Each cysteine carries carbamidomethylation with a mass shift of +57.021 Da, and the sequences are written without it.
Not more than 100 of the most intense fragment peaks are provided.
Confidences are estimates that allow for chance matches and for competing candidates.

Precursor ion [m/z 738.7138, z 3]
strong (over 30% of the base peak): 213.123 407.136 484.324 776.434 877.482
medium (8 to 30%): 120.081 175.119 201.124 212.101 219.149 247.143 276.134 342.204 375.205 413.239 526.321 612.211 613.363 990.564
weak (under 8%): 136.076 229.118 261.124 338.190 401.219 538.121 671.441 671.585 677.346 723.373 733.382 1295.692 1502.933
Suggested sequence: VFQTAFGPAGTM(+15.99)LTYEPIVR [high]
Molecular formula: C102H156N24O29S; Calculated mass: 2213.1191 Da; Mass error: +0.2 ppm; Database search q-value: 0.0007; Source protein: adenosine deaminase (AO090011000062, Q2U1E5); Location: 237-256; Residues whose order the peaks leave open: V1-F2, T4-A9, G10-M12, P17-V19
Annotation:
* 120.081 = imm F
* 136.076 = imm Y
* 175.119 = y1
* 219.149 = a2
* 247.143 = b2
* 276.134 = internal FQ
* 375.205 = b3
* 484.324 = y4
* 613.363 = y5
* 723.373 = y13-18^2
* 776.434 = y6
* 877.482 = y7
* 990.564 = y8
* 1295.692 = y11

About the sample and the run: Species in the dataset: Lathyrus oleraceus and Aspergillus oryzae RIB40. Experimental condition: material: aqueous extract of colonized pea; time: 7 days; medium: whole yellow pea (solid-state fermentation). Proteins were subjected to digestion with trypsin. The instrument was Orbitrap Exploris 480.